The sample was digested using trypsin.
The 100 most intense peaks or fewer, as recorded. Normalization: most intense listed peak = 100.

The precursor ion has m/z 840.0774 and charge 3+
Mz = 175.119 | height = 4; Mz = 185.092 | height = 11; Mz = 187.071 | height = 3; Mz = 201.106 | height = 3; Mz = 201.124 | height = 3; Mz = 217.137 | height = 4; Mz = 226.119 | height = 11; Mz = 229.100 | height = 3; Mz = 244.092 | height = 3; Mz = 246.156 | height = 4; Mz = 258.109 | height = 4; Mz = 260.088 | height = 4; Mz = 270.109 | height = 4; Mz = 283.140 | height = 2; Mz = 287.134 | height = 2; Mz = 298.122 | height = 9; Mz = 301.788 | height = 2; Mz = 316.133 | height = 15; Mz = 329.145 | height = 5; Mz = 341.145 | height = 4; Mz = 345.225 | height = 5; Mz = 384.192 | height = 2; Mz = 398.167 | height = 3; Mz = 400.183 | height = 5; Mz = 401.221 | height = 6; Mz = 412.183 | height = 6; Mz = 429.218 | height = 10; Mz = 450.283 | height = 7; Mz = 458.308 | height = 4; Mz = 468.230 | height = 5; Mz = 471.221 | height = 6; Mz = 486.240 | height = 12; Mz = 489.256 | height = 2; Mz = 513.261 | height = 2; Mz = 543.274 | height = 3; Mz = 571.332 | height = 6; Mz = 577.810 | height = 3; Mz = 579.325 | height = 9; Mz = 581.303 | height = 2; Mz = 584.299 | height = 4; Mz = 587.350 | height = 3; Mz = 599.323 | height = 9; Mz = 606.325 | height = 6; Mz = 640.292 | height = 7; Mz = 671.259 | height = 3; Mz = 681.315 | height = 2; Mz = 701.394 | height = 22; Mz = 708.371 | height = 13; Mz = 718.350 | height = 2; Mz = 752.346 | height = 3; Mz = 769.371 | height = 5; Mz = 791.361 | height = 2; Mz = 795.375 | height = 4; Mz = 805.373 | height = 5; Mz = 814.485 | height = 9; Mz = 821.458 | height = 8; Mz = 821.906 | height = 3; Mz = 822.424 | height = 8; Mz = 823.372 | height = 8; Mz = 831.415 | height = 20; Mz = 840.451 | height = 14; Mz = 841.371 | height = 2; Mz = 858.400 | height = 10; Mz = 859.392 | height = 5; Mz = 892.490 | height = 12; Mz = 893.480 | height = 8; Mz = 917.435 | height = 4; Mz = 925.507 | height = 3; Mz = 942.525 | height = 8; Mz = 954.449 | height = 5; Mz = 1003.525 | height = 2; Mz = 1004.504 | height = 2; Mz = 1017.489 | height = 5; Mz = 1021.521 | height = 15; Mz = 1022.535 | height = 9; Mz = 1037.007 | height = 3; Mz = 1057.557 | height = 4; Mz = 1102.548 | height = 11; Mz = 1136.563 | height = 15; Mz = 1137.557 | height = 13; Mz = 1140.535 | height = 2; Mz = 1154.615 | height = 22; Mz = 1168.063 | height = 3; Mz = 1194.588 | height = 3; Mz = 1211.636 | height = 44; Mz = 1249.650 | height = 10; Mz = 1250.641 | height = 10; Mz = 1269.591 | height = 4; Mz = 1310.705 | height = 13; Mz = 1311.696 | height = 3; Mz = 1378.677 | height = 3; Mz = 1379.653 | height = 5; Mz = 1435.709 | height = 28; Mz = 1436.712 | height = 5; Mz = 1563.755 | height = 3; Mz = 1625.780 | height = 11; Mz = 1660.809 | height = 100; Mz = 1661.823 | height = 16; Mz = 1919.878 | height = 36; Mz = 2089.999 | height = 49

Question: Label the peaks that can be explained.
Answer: b2 = 185.09, int(GE) = 187.07, int(PM-CO) = 201.11, int(IS) = 201.12, int(PQ) = 226.12, int(PM) = 229.10, int(SGD) = 260.09, int(GDP) = 270.11, int(PQG) = 283.14, b3-H2O = 298.12, b3 = 316.13, int(DPQ) = 341.15, int(GDPQ) = 398.17, a4 = 401.22, int(PQGE) = 412.18, b4 = 429.22, y3 = 450.28, b5-H2O = 468.23, b5 = 486.24, a6 = 571.33, y4 = 579.33, b6-H2O = 581.30, b6 = 599.32, int(PQGELD) = 640.29, y5 = 708.37, y12++ = 718.35, y6 = 821.46, y14-H2O++ = 821.91, b9 = 858.40, y7 = 892.49, y8-H2O = 1003.53, y8-NH3 = 1004.50, y8 = 1021.52, y19-NH3++ = 1037.01, y9 = 1136.56, y9 13C = 1137.56, b12 = 1140.54, y10 = 1249.65, b13 = 1269.59, y11 = 1378.68, y12 = 1435.71, y12 13C = 1436.71, y13 = 1563.76, y14 = 1660.81, y14 13C = 1661.82, y17 = 1919.88, y19 = 2090.00

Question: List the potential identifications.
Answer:
1. SPMLGISGDPQGELDEALEEFRK, probability 99%